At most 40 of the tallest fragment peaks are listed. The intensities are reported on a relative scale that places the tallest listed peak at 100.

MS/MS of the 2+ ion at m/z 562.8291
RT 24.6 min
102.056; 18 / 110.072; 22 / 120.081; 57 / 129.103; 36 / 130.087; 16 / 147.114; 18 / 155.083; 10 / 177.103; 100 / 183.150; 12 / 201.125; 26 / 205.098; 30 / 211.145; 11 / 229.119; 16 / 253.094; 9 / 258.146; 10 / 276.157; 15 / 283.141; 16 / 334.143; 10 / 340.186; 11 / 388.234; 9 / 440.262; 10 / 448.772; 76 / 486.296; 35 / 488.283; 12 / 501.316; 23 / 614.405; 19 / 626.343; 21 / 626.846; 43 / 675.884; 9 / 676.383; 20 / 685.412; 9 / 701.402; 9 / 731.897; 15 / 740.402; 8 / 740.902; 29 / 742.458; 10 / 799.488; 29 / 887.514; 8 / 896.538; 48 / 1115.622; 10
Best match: VEPGQLINVR
Assignment confidence: high, 99%
Modified residues: none
Molecular formula: C49H85N15O15
Precursor error: +7.7 ppm
Share of listed intensity explained: 34%
Cleavages seen: 6 of 9
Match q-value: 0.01
Stretches of unproven order: V1-E2, N8-R10
Assignments: 388.234 y3, 501.316 y4, 614.405 y5, 742.458 y6, 799.488 y7, 896.538 y8, 448.772 y8++, 229.119 b2, 440.262 y8-NH3++, 201.125 a2, 283.141 int PGQ, 102.056 immonium E

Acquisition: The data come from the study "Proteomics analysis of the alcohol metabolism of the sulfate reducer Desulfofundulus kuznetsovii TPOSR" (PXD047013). The sample was obtained from Desulfofundulus sp. TPOSR. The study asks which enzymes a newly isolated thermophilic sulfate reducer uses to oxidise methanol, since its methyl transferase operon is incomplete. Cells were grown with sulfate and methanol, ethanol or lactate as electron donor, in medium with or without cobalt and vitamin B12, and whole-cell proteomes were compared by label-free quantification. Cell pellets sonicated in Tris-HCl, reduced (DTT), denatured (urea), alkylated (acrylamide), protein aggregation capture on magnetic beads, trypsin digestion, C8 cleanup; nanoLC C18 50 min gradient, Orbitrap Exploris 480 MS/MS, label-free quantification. Conditions of this sample: strain: TPOSR (DSM 110707); genome: GCF_011393055.1; material: cells; treatment: methanol (20 mM) as electron donor; time: mid-exponential phase. The digesting enzyme was trypsin. Mass spectrometer: Orbitrap Exploris 480. Fragmentation method: HCD.